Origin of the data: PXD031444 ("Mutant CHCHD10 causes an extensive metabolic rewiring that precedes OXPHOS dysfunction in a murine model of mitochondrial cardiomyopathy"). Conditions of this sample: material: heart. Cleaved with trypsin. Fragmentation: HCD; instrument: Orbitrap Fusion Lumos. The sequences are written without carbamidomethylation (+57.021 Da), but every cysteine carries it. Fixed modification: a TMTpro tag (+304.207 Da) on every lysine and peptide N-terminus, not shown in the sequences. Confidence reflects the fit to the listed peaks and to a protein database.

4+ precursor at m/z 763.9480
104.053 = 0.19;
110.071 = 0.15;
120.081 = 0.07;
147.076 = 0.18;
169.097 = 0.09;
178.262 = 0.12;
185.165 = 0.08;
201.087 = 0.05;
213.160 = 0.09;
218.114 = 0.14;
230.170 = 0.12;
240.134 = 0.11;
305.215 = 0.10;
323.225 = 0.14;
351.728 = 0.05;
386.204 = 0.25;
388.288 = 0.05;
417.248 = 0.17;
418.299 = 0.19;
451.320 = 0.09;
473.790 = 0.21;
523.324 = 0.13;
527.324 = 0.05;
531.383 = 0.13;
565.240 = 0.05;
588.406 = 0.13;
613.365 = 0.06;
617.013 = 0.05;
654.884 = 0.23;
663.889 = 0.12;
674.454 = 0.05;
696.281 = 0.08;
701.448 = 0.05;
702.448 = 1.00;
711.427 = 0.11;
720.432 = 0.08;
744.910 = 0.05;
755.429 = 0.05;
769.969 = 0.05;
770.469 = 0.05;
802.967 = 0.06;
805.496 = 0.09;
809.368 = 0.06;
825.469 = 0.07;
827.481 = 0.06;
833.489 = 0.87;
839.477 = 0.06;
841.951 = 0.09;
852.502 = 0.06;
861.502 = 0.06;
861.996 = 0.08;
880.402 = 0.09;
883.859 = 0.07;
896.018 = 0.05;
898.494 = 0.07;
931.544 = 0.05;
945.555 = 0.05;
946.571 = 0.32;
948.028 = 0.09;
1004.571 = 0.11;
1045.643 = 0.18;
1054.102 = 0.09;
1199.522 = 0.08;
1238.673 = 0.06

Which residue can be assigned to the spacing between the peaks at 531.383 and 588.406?
The peaks are 57.023 apart, matching glycine (G) with residue mass 57.021.

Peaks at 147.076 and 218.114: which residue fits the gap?
The spacing comes out at 71.038. That corresponds to alanine (A), residue mass 71.037.

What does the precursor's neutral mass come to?
Take the m/z, subtract 1.00728, multiply what remains by 4, and you get 3051.763 Da.

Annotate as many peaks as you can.
y1 +Q at 147.076 | y2 +A at 218.114 | y4 +PA at 386.204 | y9 at 1238.673 | y11 2+ +HL at 744.910 | y13 2+ +GH at 841.951 | y14 2+ +L at 898.494 | y15 2+ +V at 948.028 | y16 2+ +I at 1004.571 | y17 2+ +V at 1054.102 | b1 +L at 418.299 | b2 +L at 531.383 | b3 +G at 588.406 | b4 +N at 702.448 | b5 +M at 833.489 | b6 +I at 946.571 | b7 +V at 1045.643 | y2-NH3 at 201.087 | a4 at 674.454 | a5 at 805.496 | internal PA at 169.097 | internal IV-CO at 185.165 | internal IV at 213.160 | internal PAA at 240.134 | M immonium at 104.053 | H immonium at 110.071 | F immonium at 120.081 | intact tag at 305.215

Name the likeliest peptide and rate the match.
LLGNMIVIVLGHHLGKDFTPAAQ (confidence 99%)